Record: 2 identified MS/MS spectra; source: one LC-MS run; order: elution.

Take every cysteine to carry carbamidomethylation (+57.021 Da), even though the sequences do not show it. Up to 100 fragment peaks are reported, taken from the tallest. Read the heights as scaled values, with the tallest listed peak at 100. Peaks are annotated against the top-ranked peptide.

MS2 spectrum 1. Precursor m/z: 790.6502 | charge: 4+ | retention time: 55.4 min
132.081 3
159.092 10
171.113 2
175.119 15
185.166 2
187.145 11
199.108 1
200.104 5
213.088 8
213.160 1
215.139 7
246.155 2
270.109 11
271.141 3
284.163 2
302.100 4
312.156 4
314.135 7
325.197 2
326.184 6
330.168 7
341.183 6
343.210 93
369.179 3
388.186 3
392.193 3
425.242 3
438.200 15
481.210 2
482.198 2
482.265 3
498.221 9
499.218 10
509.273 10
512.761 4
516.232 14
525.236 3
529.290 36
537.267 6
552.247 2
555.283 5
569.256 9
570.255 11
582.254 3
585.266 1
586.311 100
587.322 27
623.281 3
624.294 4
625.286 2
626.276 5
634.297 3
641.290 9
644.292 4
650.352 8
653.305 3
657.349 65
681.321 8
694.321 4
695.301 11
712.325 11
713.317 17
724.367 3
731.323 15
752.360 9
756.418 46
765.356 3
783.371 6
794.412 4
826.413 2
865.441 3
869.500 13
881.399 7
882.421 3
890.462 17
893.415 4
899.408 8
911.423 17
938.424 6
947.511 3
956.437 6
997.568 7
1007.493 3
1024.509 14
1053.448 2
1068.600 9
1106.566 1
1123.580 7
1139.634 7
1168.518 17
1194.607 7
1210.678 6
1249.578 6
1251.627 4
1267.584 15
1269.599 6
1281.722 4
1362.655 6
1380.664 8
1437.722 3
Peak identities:
159.09  Imm-W
171.11  internal-VA
175.12  y1
185.17  internal-VL-CO
187.15  a2
199.11  internal-PT
200.10  internal-QA
213.09  internal-PD
213.16  internal-VL
215.14  b2
246.16  y2
270.11  internal-GPD
271.14  internal-QAA
302.10  internal-DGE
312.16  b3-H2O
314.14  internal-PTD
325.20  y3-H2O
326.18  y3-NH3
330.17  b3
343.21  y3
369.18  b4-H2O
425.24  internal-PDVL
438.20  internal-PAGPD
498.22  b5-H2O
499.22  internal-PTDGQ
516.23  b5
529.29  y4
537.27  internal-PAGPDV
569.26  b6-H2O
570.26  internal-PTDGQA
586.31  y5
626.28  b7-H2O
644.29  b7
657.35  y6
713.32  b8-H2O
731.32  b8
756.42  y7
869.50  y8
881.40  b10-H2O
890.46  y18²⁺
899.41  b10
938.42  b11-H2O
956.44  b11
997.57  y9
1068.60  y10
1139.63  y11
1168.52  b13
1210.68  y12
1249.58  b14-H2O
1267.58  b14
1281.72  y13
1362.66  b15-H2O
1380.66  b15
Best match: TLDGEAGSPAGPDVLPTDGQAAAAQLVAGWPAR
Estimated confidence: confident
Calculated mass: 3158.5633 Da | Explained intensity: 74%

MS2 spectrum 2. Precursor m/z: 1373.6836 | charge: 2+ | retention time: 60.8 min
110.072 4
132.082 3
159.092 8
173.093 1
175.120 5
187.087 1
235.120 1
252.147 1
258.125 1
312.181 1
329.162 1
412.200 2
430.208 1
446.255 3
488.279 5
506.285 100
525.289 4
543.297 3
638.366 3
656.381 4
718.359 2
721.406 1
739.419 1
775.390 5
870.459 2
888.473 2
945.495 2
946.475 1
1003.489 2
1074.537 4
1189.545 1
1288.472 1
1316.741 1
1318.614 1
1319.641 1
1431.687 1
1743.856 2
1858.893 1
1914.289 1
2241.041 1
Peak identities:
110.07  Imm-H
159.09  Imm-W
173.09  b2
175.12  y1
235.12  internal-PH
258.13  internal-AW
312.18  y2
329.16  internal-AAW
412.20  b4-H2O
430.21  b4
506.29  y4
525.29  b5-H2O
543.30  b5
638.37  b6-H2O
656.38  b6
718.36  y6
739.42  b7-H2O
775.39  y7
870.46  b8-H2O
888.47  b8
945.50  y9
1003.49  b9
1074.54  b10
1189.55  y11
1318.61  y12
1431.69  y13
1743.86  y16
1858.89  b17
2241.04  b21
Best match: TAAWLLTMN(deam)AQLLEDEGLGPDPPHR
Estimated confidence: confident
Calculated mass: 2745.3432 Da | Explained intensity: 89%

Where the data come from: The sample analysed here came from Homo sapiens. Enzyme used for proteolysis: trypsin. MS/MS fragmentation: HCD.